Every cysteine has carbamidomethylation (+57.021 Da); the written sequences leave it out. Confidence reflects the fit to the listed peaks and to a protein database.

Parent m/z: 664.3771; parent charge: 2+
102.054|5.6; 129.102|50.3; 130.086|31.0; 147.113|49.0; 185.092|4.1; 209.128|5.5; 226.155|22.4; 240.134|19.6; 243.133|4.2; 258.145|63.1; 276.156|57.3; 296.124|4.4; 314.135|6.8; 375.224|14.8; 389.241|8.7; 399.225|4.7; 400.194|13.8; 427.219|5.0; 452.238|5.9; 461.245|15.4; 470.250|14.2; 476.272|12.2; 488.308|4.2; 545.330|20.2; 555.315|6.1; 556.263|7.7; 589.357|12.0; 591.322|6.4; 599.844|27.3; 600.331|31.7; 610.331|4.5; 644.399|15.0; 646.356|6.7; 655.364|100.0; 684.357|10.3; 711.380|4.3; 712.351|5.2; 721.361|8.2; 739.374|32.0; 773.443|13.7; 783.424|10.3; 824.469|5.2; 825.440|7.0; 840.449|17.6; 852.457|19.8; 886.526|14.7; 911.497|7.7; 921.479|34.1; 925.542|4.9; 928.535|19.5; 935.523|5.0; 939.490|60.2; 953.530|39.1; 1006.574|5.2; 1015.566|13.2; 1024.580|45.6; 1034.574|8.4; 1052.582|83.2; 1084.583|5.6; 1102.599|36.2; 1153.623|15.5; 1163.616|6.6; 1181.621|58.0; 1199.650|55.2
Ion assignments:
147.113: y1
276.156: y2
375.224: y3
488.308: y4
545.330: y5
644.399: y6
773.443: y7
886.526: y8
1015.566: y9
1102.599: y10
1199.650: y11
600.331: y11(2+)
226.155: b2
555.315: b5
684.357: b6
783.424: b7
840.449: b8
953.530: b9
591.322: b11(2+)
129.102: y1-H2O
130.086: y1-NH3
258.145: y2-H2O
1084.583: y10-H2O
209.128: b2-NH3
935.523: b9-H2O
925.542: a9
185.092: internal PS
243.133: internal EL
296.124: internal PSE-H2O
314.135: internal PSE
399.225: internal LEVG
427.219: internal PSEL
556.263: internal PSELE
102.054: imm E
Proposed sequence: KPSELEVGLVEK
Match probability: 99%
Mods: none
Chemical formula: C59H102N14O20
Theoretical neutral mass: 1326.7395 Da
Intensity explained: 49%
Backbone bonds with an ion: 11 of 11
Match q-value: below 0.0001
Protein match: Cis-prenyltransferase (KIW84_033875, A0A9D4XXT6)
Location: 264-275
Protein's organism: Pisum sativum
Neutral mass: 1326.740 Da
Stretches of unproven order: none
Likely also present: EGGRPLELSIEK (2+, m/z 664.36): y3 389.241, b4 400.194, y4 476.272, y5 589.357, b6 610.331, b7 739.374, b8 852.457, y8 928.535, b9 939.490, b11 1181.621

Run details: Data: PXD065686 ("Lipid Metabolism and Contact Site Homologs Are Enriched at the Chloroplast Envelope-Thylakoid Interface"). The origin of the sample is Lathyrus oleraceus. Recorded for this sample: material: chloroplast membrane fraction; extract: sucrose gradient membrane fraction, in-gel tryptic digest. For digestion, trypsin was used. The instrument in this experiment was Orbitrap Eclipse.